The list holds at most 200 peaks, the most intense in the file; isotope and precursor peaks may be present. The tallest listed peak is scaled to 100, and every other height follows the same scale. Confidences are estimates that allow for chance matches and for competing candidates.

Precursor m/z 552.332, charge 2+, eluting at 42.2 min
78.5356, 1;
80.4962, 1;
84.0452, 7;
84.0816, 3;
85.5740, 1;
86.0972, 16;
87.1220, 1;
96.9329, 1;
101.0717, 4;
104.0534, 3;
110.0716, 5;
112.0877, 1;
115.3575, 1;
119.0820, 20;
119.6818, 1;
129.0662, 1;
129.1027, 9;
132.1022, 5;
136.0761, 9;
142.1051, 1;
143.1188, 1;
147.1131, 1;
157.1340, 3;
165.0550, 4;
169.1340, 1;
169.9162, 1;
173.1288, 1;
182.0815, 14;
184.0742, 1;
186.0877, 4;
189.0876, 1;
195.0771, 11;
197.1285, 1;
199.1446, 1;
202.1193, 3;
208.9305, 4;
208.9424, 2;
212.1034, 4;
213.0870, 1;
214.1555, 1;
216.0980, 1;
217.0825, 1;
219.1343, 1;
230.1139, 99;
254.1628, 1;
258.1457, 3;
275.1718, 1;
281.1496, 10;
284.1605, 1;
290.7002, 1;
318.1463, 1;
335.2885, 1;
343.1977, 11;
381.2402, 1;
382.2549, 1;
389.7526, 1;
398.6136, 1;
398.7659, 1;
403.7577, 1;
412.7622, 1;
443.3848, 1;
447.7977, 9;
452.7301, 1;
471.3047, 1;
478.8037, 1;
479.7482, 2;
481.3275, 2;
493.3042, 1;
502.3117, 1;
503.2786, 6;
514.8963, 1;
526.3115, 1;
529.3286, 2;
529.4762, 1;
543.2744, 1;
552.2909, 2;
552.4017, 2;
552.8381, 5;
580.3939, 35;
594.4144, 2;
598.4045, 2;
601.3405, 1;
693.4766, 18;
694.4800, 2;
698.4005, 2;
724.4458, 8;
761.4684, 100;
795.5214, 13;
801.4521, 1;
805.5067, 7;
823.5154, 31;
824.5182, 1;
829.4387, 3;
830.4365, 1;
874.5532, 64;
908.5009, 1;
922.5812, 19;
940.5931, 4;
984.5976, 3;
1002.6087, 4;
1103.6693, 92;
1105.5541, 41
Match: TQIPRKVVY (confident)
Elemental formula: C51H86N14O13; Calculated mass: 1102.6499 Da; Share of listed intensity explained: 61%; Backbone bonds with an ion: 6 of 8; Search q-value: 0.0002; Protein match: Phosphofurin acidic cluster sorting protein 1 (PACS1, Q6VY07); Species: Homo sapiens
Explained peaks: 761.4684 y6, 230.1139 b2, 874.5532 y7, 580.3939 int. PRKVV, 823.5154 b7, 922.5812 b8, 86.0972 imm. L/I, 182.0815 y1, 795.5214 a7, 343.1977 b3, 281.1496 y2, 136.0761 imm. Y, 724.4458 b6, 805.5067 b7-H2O, 84.0452 imm. Q-NH3, 1002.6087 y8, 101.0717 imm. Q, 212.1034 b2-H2O, 202.1193 a2, 84.0816 imm. K-NH3, 481.3275 int. PRKV, 254.1628 int. PR, 824.5182 b7 M+1, 381.2402 y6^2, 199.1446 int. VV, 112.0877 imm. R-NH3, 382.2549 int. PRK, 213.0870 b2-NH3

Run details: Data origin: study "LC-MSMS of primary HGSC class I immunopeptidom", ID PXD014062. The sample comes from Homo sapiens. Experimental condition: material: ovarian tumor tissue; clinical group: high-grade serous ovarian carcinoma; extract: MHC class I immunoprecipitated peptides (W6/32). No digest: the peptides were measured without adding a protease. Instrument: Q Exactive HF.